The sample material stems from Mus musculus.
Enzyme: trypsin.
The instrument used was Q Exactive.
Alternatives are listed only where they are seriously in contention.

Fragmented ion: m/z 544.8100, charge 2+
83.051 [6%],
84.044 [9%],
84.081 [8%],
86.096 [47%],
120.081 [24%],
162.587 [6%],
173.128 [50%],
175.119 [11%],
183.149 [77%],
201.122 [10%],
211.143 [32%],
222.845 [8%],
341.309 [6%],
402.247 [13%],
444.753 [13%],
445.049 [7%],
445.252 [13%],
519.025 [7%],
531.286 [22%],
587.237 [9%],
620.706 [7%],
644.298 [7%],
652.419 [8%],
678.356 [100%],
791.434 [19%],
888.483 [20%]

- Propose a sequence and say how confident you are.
  SLPIFEVQR - 99%

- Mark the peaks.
  175.12 is y1; 402.25 is y3; 531.29 is y4; 678.36 is y5; 791.43 is y6; 888.48 is y7; 444.75 is y7++; 201.12 is b2; 173.13 is a2; 183.15 is internal LP-CO; 211.14 is internal LP; 84.04 is imm. E-H2O; 86.10 is imm. L/I; 120.08 is imm. F; 445.25 is y7++ M+1

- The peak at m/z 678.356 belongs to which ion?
  The peak at m/z 678.356 is y5: the last 5 residues (FEVQR), charge 1+.

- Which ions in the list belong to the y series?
  y1, y3, y4, y5, y6 and y7.